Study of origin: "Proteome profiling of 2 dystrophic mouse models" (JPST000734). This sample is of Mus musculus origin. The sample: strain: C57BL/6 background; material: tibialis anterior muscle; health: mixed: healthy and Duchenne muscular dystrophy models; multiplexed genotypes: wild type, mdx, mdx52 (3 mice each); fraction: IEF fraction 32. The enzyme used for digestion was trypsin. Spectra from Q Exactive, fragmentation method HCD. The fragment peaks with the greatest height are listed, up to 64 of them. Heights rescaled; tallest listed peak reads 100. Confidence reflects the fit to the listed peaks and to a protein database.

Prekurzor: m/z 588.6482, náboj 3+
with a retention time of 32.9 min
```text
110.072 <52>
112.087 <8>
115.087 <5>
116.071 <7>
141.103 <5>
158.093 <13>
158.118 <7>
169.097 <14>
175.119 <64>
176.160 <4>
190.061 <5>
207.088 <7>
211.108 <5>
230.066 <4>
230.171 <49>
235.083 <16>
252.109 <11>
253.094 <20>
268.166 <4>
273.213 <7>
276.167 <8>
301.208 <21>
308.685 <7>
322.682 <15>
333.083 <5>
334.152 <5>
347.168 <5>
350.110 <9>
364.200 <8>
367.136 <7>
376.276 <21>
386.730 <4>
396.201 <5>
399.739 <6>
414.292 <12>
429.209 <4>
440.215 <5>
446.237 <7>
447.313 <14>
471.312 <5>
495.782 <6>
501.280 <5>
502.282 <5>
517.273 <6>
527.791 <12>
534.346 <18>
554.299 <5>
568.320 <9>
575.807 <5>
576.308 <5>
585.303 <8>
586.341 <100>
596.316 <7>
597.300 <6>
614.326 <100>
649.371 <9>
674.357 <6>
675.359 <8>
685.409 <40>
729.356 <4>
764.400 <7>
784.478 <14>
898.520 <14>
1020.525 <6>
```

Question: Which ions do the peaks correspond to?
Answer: 614.326 -> y_6, 586.341 -> b_4, 175.119 -> y_1, 110.072 -> H immonium, 230.171 -> tag ion, 685.409 -> b_5, 301.208 -> b_1, 253.094 -> HD internal, 169.097 -> PA internal, 898.520 -> b_7, 784.478 -> b_6, 158.093 -> y_1-NH3, 414.292 -> b_2, 252.109 -> NH internal, 112.087 -> R-NH3 immonium, 273.213 -> a_1, 367.136 -> NHD internal, 446.237 -> y_4, 596.316 -> y_6-H2O, 597.300 -> y_6-NH3, 517.273 -> y_5, 576.308 -> b_9++ 13C, 471.312 -> b_3, 141.103 -> PA-CO internal, 575.807 -> b_9++, 347.168 -> y_3, 440.215 -> PAVGD internal, 429.209 -> y_4-NH3, 268.166 -> PAV internal, 729.356 -> y_7

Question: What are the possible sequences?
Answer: {"(+229.16)-AIGDVVNHDPAVGDR": 0.99}

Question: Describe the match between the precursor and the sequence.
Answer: The mass error is +3.6 ppm, as the calculated m/z is 588.6461.